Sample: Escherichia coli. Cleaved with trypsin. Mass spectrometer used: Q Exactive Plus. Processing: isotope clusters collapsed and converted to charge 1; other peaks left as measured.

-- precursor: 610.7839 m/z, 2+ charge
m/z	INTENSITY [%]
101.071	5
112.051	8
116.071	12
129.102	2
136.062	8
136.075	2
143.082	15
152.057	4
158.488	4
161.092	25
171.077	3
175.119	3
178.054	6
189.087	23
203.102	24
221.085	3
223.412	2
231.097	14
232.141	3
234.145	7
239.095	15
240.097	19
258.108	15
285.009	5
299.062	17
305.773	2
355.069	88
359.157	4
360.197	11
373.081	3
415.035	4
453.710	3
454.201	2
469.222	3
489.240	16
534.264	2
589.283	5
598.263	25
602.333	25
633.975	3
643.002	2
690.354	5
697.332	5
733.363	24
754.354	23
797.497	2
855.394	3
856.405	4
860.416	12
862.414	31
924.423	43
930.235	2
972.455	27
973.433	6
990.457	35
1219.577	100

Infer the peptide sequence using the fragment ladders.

With m/z 610.7839 and charge 2+, the precursor has a neutral mass of 1219.553 Da.

y ions, from the C-terminus, starting at water plus a proton (19.018):
y1 175.119: +156.101 = R
y2 232.141: +57.022 = G
y3 360.197: +128.056 = Q
y4 489.240: +129.043 = E
y5 602.333: +113.093 = L/I
y6 733.363: +131.030 = M
y7 862.414: +129.051 = E
y8 990.457: +128.043 = Q
Last y -> MH+ (whole peptide): 230.10 = a mass that would fit E + T, or M + V

b ions: N-terminus first, starting mass one proton (1.007):
b2 231.097: +230.090 = a mass that would fit E + T, or M + V
b3 359.157: +128.060 = Q

Combined: <gap 230.090>QEMLEQGR. These steps give only the mass of each gap. L stands for leucine or isoleucine, which have the same mass.

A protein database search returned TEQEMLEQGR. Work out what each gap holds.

- TE: calculated 230.090, observed 230.090
Peptide mass: 1219.550 Da (calculated).

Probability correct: 0.99
Peak assignments: 175.119 is y1+, 232.141 is y2+, 360.197 is y3+, 489.240 is y4+, 602.333 is y5+, 733.363 is y6+, 862.414 is y7+, 990.457 is y8+, 231.097 is b2+, 359.157 is b3+, 972.455 is y8-H2O+, 973.433 is y8-NH3+, 203.102 is a2+, 101.071 is Imm-Q